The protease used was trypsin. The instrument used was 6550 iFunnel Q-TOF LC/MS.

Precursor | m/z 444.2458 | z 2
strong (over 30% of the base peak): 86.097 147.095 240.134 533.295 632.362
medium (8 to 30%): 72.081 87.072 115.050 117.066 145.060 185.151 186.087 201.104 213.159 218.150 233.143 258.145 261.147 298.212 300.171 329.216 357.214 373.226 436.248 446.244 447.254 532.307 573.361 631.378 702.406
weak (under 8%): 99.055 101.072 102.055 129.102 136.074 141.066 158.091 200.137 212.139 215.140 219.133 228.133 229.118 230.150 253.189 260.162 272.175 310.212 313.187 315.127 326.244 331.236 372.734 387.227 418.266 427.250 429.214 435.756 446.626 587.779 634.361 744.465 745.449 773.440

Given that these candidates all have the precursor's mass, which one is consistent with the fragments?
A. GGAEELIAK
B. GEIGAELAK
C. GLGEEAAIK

Candidate A: GGAEELIAK.

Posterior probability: 99%
Peak assignments: L/I immonium 86.097, E immonium 102.055, b2 115.050, y1-H2O 129.102, a3 158.091, b3 186.087, y2 218.150, internal LIA 298.212, b4 315.127, y3 331.236, y7²⁺ 387.227, y5 573.361, y6 702.406, y7 773.440
Looks chimeric with: GSLVNGTIK (2+, m/z 444.76): b2 145.060, b3 258.145, b4 357.214, y4 418.266, y5 532.307, y6 631.378, y7 744.465